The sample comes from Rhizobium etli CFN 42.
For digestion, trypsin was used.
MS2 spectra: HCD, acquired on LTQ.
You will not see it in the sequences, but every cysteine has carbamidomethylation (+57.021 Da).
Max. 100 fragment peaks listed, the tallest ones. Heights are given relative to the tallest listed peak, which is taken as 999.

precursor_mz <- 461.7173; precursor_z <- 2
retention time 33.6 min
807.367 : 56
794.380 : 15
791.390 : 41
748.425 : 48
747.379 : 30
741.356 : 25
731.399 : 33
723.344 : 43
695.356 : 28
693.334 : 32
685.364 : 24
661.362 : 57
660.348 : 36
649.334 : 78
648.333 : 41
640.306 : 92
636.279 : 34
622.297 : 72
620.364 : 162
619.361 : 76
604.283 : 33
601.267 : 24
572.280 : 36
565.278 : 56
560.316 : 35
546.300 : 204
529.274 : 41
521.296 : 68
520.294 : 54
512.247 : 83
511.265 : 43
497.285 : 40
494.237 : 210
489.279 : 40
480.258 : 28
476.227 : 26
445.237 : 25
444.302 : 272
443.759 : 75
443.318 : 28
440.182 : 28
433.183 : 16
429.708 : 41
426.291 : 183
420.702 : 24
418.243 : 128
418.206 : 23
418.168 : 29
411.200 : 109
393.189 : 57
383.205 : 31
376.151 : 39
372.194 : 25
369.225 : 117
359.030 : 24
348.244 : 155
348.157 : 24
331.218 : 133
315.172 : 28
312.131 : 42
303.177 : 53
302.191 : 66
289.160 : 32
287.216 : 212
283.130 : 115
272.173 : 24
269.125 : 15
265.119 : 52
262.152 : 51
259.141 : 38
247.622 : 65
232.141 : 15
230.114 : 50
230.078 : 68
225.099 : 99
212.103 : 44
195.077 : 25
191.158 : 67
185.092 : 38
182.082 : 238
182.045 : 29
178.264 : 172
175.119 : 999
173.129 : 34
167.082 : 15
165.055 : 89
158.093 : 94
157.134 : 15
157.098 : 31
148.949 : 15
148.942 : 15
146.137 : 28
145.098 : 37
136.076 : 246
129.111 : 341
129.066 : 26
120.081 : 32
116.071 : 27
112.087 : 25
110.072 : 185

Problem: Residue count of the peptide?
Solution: It has 8 residues.

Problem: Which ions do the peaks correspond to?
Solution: 182.082 -> y1; 283.130 -> y2; 225.099 -> b2; 312.131 -> b3; 411.200 -> b4; 512.247 -> b5; 640.306 -> b6; 741.356 -> b7; 265.119 -> y2-H2O; 393.189 -> b4-H2O; 494.237 -> b5-H2O; 247.622 -> b5-H2O++; 622.297 -> b6-H2O; 723.344 -> b7-H2O; 383.205 -> a4; 110.072 -> imm(H); 136.076 -> imm(Y)

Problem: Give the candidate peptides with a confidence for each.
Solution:
* HSSVTQTY: 0.99

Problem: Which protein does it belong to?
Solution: Alpha-mannosidase protein (RHE_PF00487, Q2JYF9), residues 712 to 719.